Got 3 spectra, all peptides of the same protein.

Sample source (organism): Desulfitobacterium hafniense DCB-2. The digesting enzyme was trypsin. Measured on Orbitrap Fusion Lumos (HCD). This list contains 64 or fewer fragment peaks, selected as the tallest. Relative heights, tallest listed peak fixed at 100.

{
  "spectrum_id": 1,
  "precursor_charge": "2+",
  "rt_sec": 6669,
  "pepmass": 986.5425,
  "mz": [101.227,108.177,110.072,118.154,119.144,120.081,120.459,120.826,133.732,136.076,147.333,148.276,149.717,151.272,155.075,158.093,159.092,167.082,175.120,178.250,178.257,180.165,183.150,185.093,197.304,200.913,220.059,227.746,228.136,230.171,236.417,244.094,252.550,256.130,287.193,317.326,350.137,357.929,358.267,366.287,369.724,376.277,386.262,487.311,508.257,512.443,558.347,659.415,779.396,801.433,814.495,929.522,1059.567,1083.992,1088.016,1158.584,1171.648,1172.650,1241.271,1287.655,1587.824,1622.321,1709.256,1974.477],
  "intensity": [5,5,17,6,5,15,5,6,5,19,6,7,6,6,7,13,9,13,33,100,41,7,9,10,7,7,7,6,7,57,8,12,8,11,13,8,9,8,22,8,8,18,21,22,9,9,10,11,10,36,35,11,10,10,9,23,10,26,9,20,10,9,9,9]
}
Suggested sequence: [TMT6plex]-GVTAQDLEDQVWILR
Reliability: near certain
Alternative assignments: none
Matched peaks: 175.120 y1+, 814.495 y6+, 929.522 y7+, 1171.648 y9+, 287.193 b1+, 386.262 b2+, 487.311 b3+, 558.347 b4+, 801.433 b6+, 1158.584 b9+, 158.093 y1-NH3+, 358.267 a2+, 159.092 imm W, 230.171 intact tag

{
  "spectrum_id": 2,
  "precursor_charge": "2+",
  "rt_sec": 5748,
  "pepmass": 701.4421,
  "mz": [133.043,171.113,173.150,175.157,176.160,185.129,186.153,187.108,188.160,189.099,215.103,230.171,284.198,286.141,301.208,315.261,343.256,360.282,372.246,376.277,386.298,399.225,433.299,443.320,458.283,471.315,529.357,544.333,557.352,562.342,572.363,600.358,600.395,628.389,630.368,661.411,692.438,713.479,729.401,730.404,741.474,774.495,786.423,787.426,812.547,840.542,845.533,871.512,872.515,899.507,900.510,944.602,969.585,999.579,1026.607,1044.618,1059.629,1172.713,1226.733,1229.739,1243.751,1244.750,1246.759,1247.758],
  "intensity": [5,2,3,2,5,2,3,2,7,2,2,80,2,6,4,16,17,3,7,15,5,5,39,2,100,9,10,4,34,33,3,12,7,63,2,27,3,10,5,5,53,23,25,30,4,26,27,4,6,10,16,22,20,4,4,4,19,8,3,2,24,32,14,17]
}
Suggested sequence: [TMT6plex]-LDVALVEGK[TMT6plex]
Reliability: near certain
Alternative assignments: none
Matched peaks: 376.277 y1+, 433.299 y2+, 562.342 y3+, 661.411 y4+, 774.495 y5+, 845.533 y6+, 944.602 y7+, 1059.629 y8+, 343.256 b1+, 458.283 b2+, 557.352 b3+, 628.389 b4+, 741.474 b5+, 840.542 b6+, 969.585 b7+, 1026.607 b8+, 544.333 y3-H2O+, 315.261 a1+, 529.357 a3+, 600.395 a4+, 713.479 a5+, 812.547 a6+, 692.438 precursor-H2O++, 171.113 int(VA), 185.129 int(AL), 187.108 int(DV-CO), 215.103 int(DV), 284.198 int(VAL), 286.141 int(DVA), 399.225 int(DVAL), 230.171 intact tag

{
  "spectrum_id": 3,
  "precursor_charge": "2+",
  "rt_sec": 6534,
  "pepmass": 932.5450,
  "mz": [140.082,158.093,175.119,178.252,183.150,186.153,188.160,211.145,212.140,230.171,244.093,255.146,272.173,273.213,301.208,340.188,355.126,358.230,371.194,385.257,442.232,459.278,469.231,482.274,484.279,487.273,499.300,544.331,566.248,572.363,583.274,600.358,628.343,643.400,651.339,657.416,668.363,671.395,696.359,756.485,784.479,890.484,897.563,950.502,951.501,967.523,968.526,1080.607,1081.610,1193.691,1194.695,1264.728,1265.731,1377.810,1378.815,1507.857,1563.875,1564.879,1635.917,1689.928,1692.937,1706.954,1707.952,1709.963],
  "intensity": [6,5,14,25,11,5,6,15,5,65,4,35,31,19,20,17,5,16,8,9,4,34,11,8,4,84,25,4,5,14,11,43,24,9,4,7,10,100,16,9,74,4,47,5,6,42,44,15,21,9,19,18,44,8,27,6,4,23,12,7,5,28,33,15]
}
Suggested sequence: [TMT6plex]-AGEIAIIPLEENLPR
Reliability: near certain
Alternative assignments: none
Matched peaks: 175.119 y1+, 272.173 y2+, 385.257 y3+, 499.300 y4+, 628.343 y5+, 967.523 y8+, 1080.607 y9+, 1193.691 y10+, 1264.728 y11+, 1377.810 y12+, 1563.875 y14+, 301.208 b1+, 358.230 b2+, 487.273 b3+, 600.358 b4+, 671.395 b5+, 784.479 b6+, 897.563 b7+, 158.093 y1-NH3+, 255.146 y2-NH3+, 482.274 y4-NH3+, 950.502 y8-NH3+, 273.213 a1+, 459.278 a3+, 572.363 a4+, 643.400 a5+, 756.485 a6+, 183.150 int(IP-CO), 211.145 int(IP), 244.093 int(EN), 340.188 int(PLE), 371.194 int(GEIA), 469.231 int(PLEE), 583.274 int(PLEEN), 696.359 int(PLEENL), 230.171 intact tag, 968.526 y8+ isotope

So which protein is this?
Transcriptional regulator, LysR family (Dhaf_1148, B8G0Z2).

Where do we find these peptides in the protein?
LDVALVEGK (141-149), GVTAQDLEDQVWILR (180-194), AGEIAIIPLEENLPR (251-265).

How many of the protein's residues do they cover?
39 of 303 residues (13%).